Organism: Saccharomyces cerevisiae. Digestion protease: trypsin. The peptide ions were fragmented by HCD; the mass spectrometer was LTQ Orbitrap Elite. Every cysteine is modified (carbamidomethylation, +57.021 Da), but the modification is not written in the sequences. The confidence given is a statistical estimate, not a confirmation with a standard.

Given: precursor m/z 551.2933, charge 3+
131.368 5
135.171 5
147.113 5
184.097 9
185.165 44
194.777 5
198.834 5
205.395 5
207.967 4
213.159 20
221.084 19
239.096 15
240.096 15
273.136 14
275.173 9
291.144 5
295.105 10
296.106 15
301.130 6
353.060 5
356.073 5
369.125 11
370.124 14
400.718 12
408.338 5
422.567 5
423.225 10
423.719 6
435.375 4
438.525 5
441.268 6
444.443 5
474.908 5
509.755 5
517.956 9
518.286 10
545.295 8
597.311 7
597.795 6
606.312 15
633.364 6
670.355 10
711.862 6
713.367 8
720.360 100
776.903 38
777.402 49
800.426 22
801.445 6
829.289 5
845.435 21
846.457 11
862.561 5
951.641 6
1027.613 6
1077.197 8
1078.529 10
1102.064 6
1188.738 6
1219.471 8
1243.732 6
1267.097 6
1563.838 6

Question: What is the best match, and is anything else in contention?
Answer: {"VLK[+100.0160]QTHPDTGISQK": "99%"}

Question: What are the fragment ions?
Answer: {"y12²⁺": 720.360, "y13²⁺ isotope": 777.402, "a2": 185.165, "y13²⁺": 776.903, "y8": 845.435, "b2": 213.159, "y11²⁺": 606.312, "y8²⁺": 423.225, "y2": 275.173, "prec-H2O³⁺": 545.295, "y6": 633.364, "b3": 441.268, "y11-NH3²⁺": 597.795, "y1": 147.113}

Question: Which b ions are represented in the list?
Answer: b2 and b3.